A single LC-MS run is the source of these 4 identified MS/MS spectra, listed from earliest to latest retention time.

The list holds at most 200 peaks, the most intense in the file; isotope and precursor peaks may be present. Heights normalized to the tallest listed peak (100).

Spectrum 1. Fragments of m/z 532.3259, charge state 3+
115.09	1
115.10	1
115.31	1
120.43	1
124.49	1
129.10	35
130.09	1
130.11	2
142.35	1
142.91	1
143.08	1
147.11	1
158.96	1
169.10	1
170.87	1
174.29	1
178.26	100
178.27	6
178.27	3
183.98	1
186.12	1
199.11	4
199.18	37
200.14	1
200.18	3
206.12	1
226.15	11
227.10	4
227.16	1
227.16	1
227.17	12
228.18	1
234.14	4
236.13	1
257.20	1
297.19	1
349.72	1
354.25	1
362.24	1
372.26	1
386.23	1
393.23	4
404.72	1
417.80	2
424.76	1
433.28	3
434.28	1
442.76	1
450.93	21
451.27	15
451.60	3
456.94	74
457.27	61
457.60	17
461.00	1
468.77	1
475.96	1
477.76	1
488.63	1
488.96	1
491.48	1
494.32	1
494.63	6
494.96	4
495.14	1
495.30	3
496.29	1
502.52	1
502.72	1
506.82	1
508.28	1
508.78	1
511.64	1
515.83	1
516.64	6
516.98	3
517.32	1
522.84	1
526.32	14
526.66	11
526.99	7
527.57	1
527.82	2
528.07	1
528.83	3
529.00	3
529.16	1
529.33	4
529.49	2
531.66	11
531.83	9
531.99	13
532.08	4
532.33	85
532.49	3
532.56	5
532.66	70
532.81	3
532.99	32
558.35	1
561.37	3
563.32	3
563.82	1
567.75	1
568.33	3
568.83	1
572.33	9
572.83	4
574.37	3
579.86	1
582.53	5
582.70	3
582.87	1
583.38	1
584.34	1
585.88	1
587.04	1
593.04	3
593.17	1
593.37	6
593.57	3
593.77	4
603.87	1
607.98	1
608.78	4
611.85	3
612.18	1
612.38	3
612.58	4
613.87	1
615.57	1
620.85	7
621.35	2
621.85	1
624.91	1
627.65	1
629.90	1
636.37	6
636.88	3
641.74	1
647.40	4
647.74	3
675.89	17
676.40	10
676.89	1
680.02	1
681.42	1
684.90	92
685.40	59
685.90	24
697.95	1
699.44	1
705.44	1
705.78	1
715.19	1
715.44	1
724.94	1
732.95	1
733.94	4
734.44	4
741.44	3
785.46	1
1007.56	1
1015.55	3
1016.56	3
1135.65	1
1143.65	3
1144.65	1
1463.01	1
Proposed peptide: LLPKKTESHKAKSK, probability 0.99
Modified residues: none | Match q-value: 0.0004 | Residues whose order the peaks leave open: T6-E7
Peaks accounted for:
mz,ion
684.90,y12 2+
532.33,precursor 3+
456.94,y12 3+
532.66,precursor 3+ 13C
457.27,y12 3+ 13C
685.40,y12 2+ 13C
199.18,a2
129.10,y1-H2O
532.99,precursor 3+ 13C2
685.90,y12 2+ 13C2
675.89,y12-H2O 2+
457.60,y12 3+ 13C2
526.32,precursor-H2O 3+
227.17,b2
526.66,precursor-H2O 3+ 13C
676.40,y12-H2O 2+ 13C
572.33,y10 2+
526.99,precursor-H2O 3+ 13C2
636.37,y11 2+
494.63,y13 3+
393.23,y7 2+
572.83,y10 2+ 13C
494.96,y13 3+ 13C
234.14,y2
433.28,y4
200.18,a2 13C
495.30,y13 3+ 13C2
636.88,y11 2+ 13C
1143.65,y10
1015.55,y9
561.37,y5
563.32,y10-H2O 2+
1016.56,y9 13C
741.44,y13 2+
130.11,y1-H2O 13C
584.34,int. PKKTE
147.11,y1
681.42,b12 2+
228.18,b2 13C
130.09,y1-NH3
354.25,int. PKK
676.89,y12-H2O 2+ 13C2
785.46,y7
724.94,b13 2+
1144.65,y10 13C
508.28,y9 2+
362.24,y3
508.78,y9 2+ 13C
434.28,y4 13C
349.72,y6 2+

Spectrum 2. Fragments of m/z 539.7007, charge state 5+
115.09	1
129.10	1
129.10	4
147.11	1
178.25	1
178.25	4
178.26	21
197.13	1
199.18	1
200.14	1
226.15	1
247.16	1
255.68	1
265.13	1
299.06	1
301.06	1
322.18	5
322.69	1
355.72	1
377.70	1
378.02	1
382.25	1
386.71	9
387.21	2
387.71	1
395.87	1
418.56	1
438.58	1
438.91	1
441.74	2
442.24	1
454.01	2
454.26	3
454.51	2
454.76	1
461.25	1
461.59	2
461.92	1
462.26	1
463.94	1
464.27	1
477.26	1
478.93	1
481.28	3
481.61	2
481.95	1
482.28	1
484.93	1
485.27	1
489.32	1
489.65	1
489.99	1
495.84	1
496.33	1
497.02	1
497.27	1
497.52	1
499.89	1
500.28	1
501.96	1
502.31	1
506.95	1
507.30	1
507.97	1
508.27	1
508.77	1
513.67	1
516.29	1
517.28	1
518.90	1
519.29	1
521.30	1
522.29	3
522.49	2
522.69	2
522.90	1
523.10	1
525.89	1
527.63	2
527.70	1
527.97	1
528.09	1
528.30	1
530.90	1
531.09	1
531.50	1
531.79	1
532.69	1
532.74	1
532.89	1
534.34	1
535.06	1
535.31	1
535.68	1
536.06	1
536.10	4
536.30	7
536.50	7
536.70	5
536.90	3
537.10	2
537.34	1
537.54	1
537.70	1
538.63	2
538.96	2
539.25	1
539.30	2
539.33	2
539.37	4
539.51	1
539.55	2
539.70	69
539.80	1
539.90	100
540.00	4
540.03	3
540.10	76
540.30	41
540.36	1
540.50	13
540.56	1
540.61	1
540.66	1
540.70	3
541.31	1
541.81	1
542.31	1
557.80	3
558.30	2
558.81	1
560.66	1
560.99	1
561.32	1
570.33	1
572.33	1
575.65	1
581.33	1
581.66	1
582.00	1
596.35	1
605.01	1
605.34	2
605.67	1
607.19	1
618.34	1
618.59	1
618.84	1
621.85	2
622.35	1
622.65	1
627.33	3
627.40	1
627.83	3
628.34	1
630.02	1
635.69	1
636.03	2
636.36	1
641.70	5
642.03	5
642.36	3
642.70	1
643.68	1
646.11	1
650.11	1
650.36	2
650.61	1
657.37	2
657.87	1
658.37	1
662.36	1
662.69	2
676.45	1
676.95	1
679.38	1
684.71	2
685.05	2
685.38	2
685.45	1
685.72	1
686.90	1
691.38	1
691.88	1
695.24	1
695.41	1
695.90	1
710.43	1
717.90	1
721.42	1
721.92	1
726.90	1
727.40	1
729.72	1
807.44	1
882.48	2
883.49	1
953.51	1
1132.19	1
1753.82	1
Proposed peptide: PKRKAEGDAKGDKAKVKDEPQRRS, probability 0.99
Modified residues: none | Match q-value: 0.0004 | Residues whose order the peaks leave open: P1-K2, A5-E6, G7-D8, G11-D12, K17-D18, P20-S24
Peaks accounted for:
mz,ion
539.90,precursor 5+ 13C
540.10,precursor 5+ 13C2
539.70,precursor 5+
540.30,precursor 5+ 13C3
386.71,y6 2+
536.50,precursor-NH3 5+ 13C
536.30,precursor-NH3 5+
642.03,b18 3+ 13C
322.18,y5 2+
536.70,precursor-NH3 5+ 13C2
641.70,b18 3+
536.10,precursor-H2O 5+
536.90,precursor-NH3 5+ 13C3
481.28,y12 3+
642.36,b18 3+ 13C2
627.33,b12 2+
557.80,y9 2+
627.83,b12 2+ 13C
657.37,y11 2+
481.61,y12 3+ 13C
684.71,b19 3+
605.34,y16 3+ 13C
882.48,b8
387.21,y6 2+ 13C
685.38,b19 3+ 13C2
685.05,b19 3+ 13C
441.74,b8 2+
527.63,b15 3+
621.85,y10 2+
662.69,y18 3+ 13C
461.59,b13 3+ 13C
558.30,y9 2+ 13C
605.01,y16 3+
622.35,y10 2+ 13C
657.87,y11 2+ 13C
508.27,y8 2+
662.36,y18 3+
461.25,b13 3+
527.97,b15 3+ 13C
642.70,b18 3+ 13C3
481.95,y12 3+ 13C2
485.27,b14 3+ 13C
883.49,b8 13C
355.72,b6 2+
560.66,b16 3+
247.16,b4-NH3 2+
322.69,y5 2+ 13C
484.93,b14 3+
605.67,y16 3+ 13C2
387.71,y6 2+ 13C2
691.38,b13 2+
528.30,y4-H2O
560.99,b16 3+ 13C
477.26,b9 2+
508.77,y8 2+ 13C
461.92,b13 3+ 13C2
377.70,y6-H2O 2+
628.34,b12 2+ 13C2
726.90,b14 2+
807.44,y14 2+
581.33,y15 3+
581.66,y15 3+ 13C
438.58,y11 3+
691.88,b13 2+ 13C
558.81,y9 2+ 13C2
226.15,b2
710.43,b6
200.14,int. KA
442.24,b8 2+ 13C
727.40,b14 2+ 13C
482.28,y12 3+ 13C3
658.37,y11 2+ 13C2
721.42,y12 2+
561.32,b16 3+ 13C2
717.90,b14-H2O 2+
438.91,y11 3+ 13C
685.72,b19 3+ 13C3
953.51,b9
582.00,y15 3+ 13C2
418.56,b12 3+
462.26,b13 3+ 13C3
255.68,b4 2+
382.25,b3

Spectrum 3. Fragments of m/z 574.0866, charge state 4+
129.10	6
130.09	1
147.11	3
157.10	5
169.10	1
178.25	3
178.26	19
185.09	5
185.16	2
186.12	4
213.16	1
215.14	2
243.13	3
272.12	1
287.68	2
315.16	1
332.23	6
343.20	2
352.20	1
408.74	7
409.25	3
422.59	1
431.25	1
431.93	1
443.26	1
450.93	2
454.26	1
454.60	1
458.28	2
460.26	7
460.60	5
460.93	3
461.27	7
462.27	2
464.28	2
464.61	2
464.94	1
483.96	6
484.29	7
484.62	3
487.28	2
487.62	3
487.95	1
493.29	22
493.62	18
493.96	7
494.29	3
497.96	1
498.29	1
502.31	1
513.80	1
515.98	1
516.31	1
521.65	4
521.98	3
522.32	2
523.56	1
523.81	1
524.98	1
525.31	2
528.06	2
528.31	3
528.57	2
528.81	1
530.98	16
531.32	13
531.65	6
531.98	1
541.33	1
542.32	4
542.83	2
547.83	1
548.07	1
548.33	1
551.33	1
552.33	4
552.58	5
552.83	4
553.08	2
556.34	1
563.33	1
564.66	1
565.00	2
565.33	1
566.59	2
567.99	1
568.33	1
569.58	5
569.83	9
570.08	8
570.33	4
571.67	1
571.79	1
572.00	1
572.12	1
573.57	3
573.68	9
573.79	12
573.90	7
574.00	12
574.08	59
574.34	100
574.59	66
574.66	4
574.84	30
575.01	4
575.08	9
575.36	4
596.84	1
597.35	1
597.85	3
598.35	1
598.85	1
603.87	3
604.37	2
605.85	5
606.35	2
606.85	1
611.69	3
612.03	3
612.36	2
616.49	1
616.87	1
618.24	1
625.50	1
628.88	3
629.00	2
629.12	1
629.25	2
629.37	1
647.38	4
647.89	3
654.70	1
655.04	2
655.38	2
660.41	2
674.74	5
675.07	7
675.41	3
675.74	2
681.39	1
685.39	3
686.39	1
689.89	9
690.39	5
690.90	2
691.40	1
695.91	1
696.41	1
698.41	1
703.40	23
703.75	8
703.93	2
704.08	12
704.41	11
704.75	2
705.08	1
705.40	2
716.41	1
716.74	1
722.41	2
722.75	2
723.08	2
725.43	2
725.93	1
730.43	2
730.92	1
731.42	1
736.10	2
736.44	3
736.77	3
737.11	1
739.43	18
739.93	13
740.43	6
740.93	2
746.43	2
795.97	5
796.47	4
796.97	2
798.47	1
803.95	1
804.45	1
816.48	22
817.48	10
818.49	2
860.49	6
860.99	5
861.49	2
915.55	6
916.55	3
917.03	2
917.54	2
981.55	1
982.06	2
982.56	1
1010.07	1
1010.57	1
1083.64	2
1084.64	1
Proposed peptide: SPSPKRATKKEPAVLELEGKK, probability 0.99
Modified residues: none | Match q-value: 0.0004 | Residues whose order the peaks leave open: P4-K10, P12-A13
Peaks accounted for:
mz,ion
574.34,precursor 4+ 13C
574.59,precursor 4+ 13C2
574.08,precursor 4+
574.84,precursor 4+ 13C3
703.40,y6
493.29,b14 3+
816.48,y7
493.62,b14 3+ 13C
739.43,b14 2+
530.98,b15 3+
739.93,b14 2+ 13C
531.32,b15 3+ 13C
704.08,y19 3+ 13C
817.48,y7 13C
569.83,precursor-NH3 4+
689.89,b13 2+
570.08,precursor-NH3 4+ 13C
703.75,y19 3+
461.27,y4
460.26,b13 3+
675.07,y18 3+ 13C
408.74,y7 2+
493.96,b14 3+ 13C2
915.55,y8
129.10,y1-H2O
860.49,b16 2+
740.43,b14 2+ 13C2
531.65,b15 3+ 13C2
332.23,y3
157.10,a2
569.58,precursor-H2O 4+
185.09,b2
552.58,y20 4+ 13C
460.60,b13 3+ 13C
860.99,b16 2+ 13C
795.97,b15 2+
690.39,b13 2+ 13C
674.74,y18 3+
605.85,b11 2+
796.47,b15 2+ 13C
570.33,precursor-NH3 4+ 13C2
552.33,y20 4+
552.83,y20 4+ 13C2
186.12,int. GK
542.32,y10 2+
675.41,y18 3+ 13C2
409.25,y7 2+ 13C
685.39,y6-H2O
611.69,b17 3+
494.29,b14 3+ 13C3
147.11,y1
528.31,y19 4+ 13C
460.93,b13 3+ 13C2
243.13,int. LE
736.44,y20 3+ 13C
916.55,y8 13C
612.03,b17 3+ 13C
736.77,y20 3+ 13C2
736.10,y20 3+
861.49,b16 2+ 13C2
796.97,b15 2+ 13C2
553.08,y20 4+ 13C3
606.35,b11 2+ 13C
818.49,y7 13C2
343.20,y6-H2O 2+
487.28,int. TKKE
655.04,b18 3+ 13C
740.93,b14 2+ 13C3
458.28,y8 2+
1083.64,y10
215.14,int. LE-CO
528.57,y19 4+ 13C2
612.36,b17 3+ 13C2
655.38,b18 3+ 13C2
690.90,b13 2+ 13C2
528.06,y19 4+
542.83,y10 2+ 13C
917.03,b17 2+
287.68,y5 2+
675.74,y18 3+ 13C3
185.16,int. VL-CO
982.06,b18 2+ 13C
730.43,b14-H2O 2+
462.27,y4 13C
654.70,b18 3+
531.98,b15 3+ 13C3
130.09,y1-NH3
443.26,y4-H2O
596.84,b11-H2O 2+
272.12,b3
981.55,b18 2+
982.56,b18 2+ 13C2
691.40,b13 2+ 13C3
541.33,b10 2+
1084.64,y10 13C
1010.07,b19 2+
716.74,b20 3+ 13C
716.41,b20 3+
169.10,int. PA
213.16,int. VL
352.20,y6 2+
597.35,b11-H2O 2+ 13C
528.81,y19 4+ 13C3
1010.57,b19 2+ 13C
798.47,y7-H2O
556.34,y5-H2O
315.16,int. EGK
737.11,y20 3+ 13C3
686.39,y6-H2O 13C
606.85,b11 2+ 13C2

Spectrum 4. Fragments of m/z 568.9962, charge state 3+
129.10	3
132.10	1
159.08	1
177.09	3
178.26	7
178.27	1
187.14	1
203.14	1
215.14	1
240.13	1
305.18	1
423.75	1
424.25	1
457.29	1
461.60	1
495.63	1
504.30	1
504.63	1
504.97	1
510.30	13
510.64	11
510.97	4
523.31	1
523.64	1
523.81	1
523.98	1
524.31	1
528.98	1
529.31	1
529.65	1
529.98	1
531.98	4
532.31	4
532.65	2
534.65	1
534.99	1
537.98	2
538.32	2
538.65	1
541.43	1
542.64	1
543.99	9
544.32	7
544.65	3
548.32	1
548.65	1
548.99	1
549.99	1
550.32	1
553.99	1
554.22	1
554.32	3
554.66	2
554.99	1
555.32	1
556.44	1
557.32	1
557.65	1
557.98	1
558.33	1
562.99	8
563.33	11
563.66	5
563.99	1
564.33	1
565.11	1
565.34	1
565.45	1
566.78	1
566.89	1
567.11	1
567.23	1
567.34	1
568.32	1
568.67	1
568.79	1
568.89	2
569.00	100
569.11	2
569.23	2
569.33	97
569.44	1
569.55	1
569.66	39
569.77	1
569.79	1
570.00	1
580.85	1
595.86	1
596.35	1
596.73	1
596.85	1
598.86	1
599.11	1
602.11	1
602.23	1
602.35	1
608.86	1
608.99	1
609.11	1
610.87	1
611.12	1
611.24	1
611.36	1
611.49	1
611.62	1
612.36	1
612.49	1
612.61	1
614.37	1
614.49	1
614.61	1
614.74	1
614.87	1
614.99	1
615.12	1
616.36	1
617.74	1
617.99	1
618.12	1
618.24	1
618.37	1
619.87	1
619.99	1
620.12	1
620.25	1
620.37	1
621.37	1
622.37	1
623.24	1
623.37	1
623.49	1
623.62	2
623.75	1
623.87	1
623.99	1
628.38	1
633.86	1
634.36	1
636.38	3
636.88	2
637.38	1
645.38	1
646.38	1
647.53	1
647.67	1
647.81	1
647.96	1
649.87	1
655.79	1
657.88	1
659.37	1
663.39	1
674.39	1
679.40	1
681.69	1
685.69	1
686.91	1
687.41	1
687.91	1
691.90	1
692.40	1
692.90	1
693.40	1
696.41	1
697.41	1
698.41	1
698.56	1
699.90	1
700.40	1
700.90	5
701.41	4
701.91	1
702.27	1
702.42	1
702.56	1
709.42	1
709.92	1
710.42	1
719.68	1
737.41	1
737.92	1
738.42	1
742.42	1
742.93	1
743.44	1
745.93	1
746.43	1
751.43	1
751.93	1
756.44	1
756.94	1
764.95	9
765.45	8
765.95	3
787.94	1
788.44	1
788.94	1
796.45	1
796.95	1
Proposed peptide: LTGYRVRVTPKEKTG, probability 0.99
Modified residues: none | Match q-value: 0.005 | Residues whose order the peaks leave open: G3-R7, V8-T9, P10-K11, T14-G15
Peaks accounted for:
mz,ion
569.00,precursor 3+
569.33,precursor 3+ 13C
569.66,precursor 3+ 13C2
563.33,precursor-NH3 3+
764.95,b13 2+
562.99,precursor-H2O 3+
765.45,b13 2+ 13C
563.66,precursor-NH3 3+ 13C
700.90,b12 2+
701.41,b12 2+ 13C
177.09,y2
765.95,b13 2+ 13C2
636.38,b11 2+
636.88,b11 2+ 13C
563.99,precursor-NH3 3+ 13C2
788.44,y14-NH3 2+ 13C
737.41,y13-NH3 2+
787.94,y14-NH3 2+
701.91,b12 2+ 13C2
737.92,y13-NH3 2+ 13C
305.18,y3
691.90,b12-H2O 2+
692.40,b12-H2O 2+ 13C
159.08,y2-H2O
423.75,b7 2+
746.43,y13 2+ 13C
570.00,precursor 3+ 13C3
756.44,b13-NH3 2+
796.45,y14 2+
187.14,a2
637.38,b11 2+ 13C2
692.90,b12-H2O 2+ 13C2
745.93,y13 2+
756.94,b13-NH3 2+ 13C
659.37,y6
215.14,b2
738.42,y13-NH3 2+ 13C2
788.94,y14-NH3 2+ 13C2
796.95,y14 2+ 13C
564.33,precursor-NH3 3+ 13C3
424.25,b7 2+ 13C
693.40,b12-H2O 2+ 13C3

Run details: Taxonomy: Homo sapiens. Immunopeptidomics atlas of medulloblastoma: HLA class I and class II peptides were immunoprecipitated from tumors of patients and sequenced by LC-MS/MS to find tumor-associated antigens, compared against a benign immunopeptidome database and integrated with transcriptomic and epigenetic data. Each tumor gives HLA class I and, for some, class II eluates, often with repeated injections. No protease step here; the peptides were measured undigested. Mass spectrometer: Orbitrap Fusion Lumos. Fragmentation method: HCD.